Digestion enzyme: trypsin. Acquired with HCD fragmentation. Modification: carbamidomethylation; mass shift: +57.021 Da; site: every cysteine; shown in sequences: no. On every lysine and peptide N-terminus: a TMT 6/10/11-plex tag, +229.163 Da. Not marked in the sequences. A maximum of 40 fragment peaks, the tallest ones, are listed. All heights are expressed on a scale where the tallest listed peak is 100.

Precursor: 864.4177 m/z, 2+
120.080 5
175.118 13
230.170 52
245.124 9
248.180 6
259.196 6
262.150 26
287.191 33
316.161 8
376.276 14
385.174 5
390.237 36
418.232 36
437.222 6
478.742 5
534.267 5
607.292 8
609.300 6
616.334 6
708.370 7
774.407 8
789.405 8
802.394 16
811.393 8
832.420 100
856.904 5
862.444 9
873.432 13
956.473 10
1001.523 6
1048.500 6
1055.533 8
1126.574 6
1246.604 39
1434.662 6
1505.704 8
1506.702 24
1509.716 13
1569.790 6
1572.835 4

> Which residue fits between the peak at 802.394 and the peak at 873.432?
The spacing comes out at 71.038. That corresponds to alanine (A), residue mass 71.037.

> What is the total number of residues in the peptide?
Residue count: 14.

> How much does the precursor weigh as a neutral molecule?
1726.821 Da [(m/z − 1.00728) × 2].

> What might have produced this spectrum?
GMPTGEAM[Oxidation]VAFESR
How sure: almost certain
Other candidates: n/a

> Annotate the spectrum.
175.12 is y1, 262.15 is y2, 609.30 is y5, 708.37 is y6, 287.19 is b1, 418.23 is b2, 616.33 is b4, 802.39 is b6, 873.43 is b7, 245.12 is y2-NH3, 862.44 is y8-CH4SO, 1048.50 is y10-CH4SO, 1246.60 is y12-CH4SO, 956.47 is b8-CH4SO, 1055.53 is b9-CH4SO, 1126.57 is b10-CH4SO, 259.20 is a1, 390.24 is a2, 832.42 is precursor-CH4SO 2+, 385.17 is int PTGE, 120.08 is Imm-F, 230.17 is whole tag